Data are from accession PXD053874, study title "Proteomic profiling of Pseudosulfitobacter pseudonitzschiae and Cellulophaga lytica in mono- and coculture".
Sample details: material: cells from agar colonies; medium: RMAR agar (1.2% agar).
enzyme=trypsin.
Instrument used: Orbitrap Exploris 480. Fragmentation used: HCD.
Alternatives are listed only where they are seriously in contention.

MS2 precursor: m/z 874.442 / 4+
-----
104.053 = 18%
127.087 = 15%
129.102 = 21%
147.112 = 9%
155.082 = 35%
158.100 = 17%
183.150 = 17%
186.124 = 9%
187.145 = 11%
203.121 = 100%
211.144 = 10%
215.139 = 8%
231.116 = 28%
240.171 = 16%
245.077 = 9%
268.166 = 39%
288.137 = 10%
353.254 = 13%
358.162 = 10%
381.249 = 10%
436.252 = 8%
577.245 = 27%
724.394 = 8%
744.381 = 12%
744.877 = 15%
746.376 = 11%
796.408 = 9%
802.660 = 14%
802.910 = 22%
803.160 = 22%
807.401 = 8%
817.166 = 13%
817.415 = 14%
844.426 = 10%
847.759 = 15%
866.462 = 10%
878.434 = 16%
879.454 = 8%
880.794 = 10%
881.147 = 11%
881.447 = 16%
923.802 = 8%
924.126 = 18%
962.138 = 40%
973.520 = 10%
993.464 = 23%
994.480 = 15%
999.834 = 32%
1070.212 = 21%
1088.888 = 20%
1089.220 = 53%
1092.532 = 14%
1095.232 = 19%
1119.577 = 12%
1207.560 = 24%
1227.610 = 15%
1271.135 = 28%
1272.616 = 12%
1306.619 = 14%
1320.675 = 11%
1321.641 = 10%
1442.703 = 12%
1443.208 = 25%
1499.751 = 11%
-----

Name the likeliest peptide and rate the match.
MVGPIIDEVSSEYEGKAVVGKVDVDANQEFAAK
Reliability: very high, 99%

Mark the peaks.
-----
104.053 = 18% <imm. M>
127.087 = 15% <GP-CO internal>
129.102 = 21% <y1-H2O>
147.112 = 9% <y1>
155.082 = 35% <GP internal>
158.100 = 17% <n/a>
183.150 = 17% <PI-CO internal>
186.124 = 9% <GK internal>
187.145 = 11% <n/a>
203.121 = 100% <a2>
211.144 = 10% <PI internal>
215.139 = 8% <n/a>
231.116 = 28% <b2>
240.171 = 16% <n/a>
245.077 = 9% <DE internal>
268.166 = 39% <GPI internal>
288.137 = 10% <b3>
353.254 = 13% <n/a>
358.162 = 10% <IDE internal>
381.249 = 10% <GPII internal>
436.252 = 8% <y4>
577.245 = 27% <n/a>
724.394 = 8% <n/a>
744.381 = 12% <n/a>
744.877 = 15% <n/a>
746.376 = 11% <y14(2+)>
796.408 = 9% <n/a>
802.660 = 14% <y30(4+)>
802.910 = 22% <y30(4+) M+1>
803.160 = 22% <y30(4+) M+2>
807.401 = 8% <y7>
817.166 = 13% <n/a>
817.415 = 14% <n/a>
844.426 = 10% <n/a>
847.759 = 15% <y24(3+)>
866.462 = 10% <n/a>
878.434 = 16% <y8>
879.454 = 8% <n/a>
880.794 = 10% <y25(3+)>
881.147 = 11% <n/a>
881.447 = 16% <n/a>
923.802 = 8% <y26(3+)>
924.126 = 18% <n/a>
962.138 = 40% <y27(3+)>
973.520 = 10% <y19(2+)>
993.464 = 23% <y9>
994.480 = 15% <n/a>
999.834 = 32% <y28(3+)>
1070.212 = 21% <n/a>
1088.888 = 20% <y31(3+)>
1089.220 = 53% <y31(3+) M+1>
1092.532 = 14% <y10>
1095.232 = 19% <n/a>
1119.577 = 12% <y21(2+)>
1207.560 = 24% <y11>
1227.610 = 15% <y23(2+)>
1271.135 = 28% <y24(2+)>
1272.616 = 12% <n/a>
1306.619 = 14% <y12>
1320.675 = 11% <y25(2+)>
1321.641 = 10% <n/a>
1442.703 = 12% <y27(2+)>
1443.208 = 25% <y27(2+) M+1>
1499.751 = 11% <n/a>
-----